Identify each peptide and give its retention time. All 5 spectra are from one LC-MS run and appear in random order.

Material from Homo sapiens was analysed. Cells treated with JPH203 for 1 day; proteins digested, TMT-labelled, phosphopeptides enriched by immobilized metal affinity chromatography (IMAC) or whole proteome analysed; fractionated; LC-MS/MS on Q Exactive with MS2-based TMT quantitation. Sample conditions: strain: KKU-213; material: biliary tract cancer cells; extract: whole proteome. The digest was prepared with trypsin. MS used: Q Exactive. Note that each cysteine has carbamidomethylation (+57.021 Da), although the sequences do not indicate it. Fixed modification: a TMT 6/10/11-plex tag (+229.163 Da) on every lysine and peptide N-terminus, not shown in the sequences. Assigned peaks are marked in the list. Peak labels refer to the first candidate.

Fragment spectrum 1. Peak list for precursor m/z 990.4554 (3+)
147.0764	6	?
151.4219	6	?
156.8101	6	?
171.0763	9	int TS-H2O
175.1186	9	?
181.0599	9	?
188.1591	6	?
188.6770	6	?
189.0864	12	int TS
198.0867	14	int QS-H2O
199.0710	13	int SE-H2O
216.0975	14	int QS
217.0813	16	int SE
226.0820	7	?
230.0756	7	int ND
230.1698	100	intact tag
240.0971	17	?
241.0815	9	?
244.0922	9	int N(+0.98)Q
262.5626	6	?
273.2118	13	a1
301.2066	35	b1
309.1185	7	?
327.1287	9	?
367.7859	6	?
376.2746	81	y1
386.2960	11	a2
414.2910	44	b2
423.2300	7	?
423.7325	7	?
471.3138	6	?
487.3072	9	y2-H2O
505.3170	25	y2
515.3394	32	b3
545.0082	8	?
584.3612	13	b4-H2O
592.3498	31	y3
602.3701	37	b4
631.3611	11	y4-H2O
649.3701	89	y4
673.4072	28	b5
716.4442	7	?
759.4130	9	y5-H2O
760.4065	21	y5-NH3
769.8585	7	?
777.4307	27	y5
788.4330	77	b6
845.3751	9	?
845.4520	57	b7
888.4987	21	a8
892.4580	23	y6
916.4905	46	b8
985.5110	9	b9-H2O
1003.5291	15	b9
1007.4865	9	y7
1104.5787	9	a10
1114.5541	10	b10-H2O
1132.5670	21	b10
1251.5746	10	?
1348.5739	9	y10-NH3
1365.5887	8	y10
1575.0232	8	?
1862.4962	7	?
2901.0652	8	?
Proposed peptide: ALTSADGASEEQSQNDEDN(+0.98)QGSEK (near certain, 99%)
RT: 65.0 min

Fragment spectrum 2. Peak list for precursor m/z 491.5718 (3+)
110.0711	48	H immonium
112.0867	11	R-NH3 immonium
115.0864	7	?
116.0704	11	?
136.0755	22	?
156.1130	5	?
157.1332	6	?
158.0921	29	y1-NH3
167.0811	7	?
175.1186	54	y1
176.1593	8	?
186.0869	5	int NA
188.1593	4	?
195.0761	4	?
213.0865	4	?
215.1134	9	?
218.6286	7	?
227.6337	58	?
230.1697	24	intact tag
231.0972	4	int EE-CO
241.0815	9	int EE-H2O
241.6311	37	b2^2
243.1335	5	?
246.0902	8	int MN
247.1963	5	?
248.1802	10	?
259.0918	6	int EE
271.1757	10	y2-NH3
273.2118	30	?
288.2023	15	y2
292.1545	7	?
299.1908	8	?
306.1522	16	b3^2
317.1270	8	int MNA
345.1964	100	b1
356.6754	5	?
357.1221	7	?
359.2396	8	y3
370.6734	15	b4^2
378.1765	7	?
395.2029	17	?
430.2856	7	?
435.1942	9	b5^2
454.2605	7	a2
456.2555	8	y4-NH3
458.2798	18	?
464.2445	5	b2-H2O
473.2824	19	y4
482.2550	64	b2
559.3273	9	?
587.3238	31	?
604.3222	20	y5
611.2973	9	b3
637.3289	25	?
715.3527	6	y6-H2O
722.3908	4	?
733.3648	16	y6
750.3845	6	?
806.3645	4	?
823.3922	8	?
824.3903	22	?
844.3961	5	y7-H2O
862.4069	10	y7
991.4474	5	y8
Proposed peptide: N(+0.98)HEEEMNALR (near certain, 99%)
RT: 55.1 min

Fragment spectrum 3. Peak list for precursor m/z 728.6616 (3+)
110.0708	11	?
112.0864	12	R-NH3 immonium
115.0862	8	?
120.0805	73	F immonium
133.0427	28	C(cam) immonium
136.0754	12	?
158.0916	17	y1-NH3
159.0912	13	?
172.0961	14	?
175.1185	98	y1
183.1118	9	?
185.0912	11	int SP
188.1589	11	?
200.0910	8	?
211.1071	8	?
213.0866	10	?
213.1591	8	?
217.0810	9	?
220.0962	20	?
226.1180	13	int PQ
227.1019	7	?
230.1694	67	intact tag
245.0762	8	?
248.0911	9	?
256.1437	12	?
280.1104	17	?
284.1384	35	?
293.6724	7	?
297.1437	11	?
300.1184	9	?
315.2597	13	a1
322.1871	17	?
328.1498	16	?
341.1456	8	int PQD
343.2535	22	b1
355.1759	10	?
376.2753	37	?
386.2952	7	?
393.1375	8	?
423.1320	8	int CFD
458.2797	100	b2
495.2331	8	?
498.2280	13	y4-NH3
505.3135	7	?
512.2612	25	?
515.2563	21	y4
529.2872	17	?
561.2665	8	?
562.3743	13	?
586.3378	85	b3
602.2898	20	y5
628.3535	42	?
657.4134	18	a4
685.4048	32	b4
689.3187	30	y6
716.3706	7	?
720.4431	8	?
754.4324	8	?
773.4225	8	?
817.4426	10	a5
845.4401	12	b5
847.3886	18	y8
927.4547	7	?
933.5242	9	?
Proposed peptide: LN(+0.98)QVCFDDDGTSSPQDR (near certain, 98%)
RT: 86.5 min

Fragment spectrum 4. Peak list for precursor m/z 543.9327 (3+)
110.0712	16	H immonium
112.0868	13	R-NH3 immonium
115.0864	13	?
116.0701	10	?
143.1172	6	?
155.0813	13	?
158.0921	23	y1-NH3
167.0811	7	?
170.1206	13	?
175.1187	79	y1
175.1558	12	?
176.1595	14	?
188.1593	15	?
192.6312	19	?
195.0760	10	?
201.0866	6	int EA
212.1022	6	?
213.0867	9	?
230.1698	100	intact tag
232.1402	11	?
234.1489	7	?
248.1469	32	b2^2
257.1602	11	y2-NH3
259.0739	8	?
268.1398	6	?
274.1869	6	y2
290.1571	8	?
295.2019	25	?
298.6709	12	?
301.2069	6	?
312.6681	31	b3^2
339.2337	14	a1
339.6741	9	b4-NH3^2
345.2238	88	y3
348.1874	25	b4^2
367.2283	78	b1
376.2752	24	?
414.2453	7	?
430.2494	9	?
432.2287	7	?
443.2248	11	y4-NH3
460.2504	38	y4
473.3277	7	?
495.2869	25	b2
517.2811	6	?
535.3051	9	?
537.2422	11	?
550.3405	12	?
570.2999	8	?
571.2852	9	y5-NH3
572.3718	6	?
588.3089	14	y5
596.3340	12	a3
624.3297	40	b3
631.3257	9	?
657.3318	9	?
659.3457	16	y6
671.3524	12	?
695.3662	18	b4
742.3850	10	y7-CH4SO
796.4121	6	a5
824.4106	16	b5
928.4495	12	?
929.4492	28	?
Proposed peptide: HQEAEM(+15.99)AQN(+0.98)AVR (near certain, 99%)
RT: 33.9 min

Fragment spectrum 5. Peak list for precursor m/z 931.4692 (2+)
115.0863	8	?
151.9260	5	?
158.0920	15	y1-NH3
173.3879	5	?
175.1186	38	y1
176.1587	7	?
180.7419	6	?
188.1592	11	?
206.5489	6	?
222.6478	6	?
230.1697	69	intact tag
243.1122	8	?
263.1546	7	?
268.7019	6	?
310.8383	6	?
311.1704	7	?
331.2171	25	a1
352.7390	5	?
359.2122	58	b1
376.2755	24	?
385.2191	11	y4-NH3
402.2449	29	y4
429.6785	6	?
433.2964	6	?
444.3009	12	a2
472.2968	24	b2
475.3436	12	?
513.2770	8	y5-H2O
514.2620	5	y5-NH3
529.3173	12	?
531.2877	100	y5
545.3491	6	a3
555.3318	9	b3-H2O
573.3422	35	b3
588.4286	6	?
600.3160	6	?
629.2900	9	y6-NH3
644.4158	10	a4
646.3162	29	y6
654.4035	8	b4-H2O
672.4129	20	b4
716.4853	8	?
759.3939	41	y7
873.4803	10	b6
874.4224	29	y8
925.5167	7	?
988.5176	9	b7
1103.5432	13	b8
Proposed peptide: ELTVSNN(+0.98)DIN(+0.98)EAGVR (near certain, 98%)
RT: 80.5 min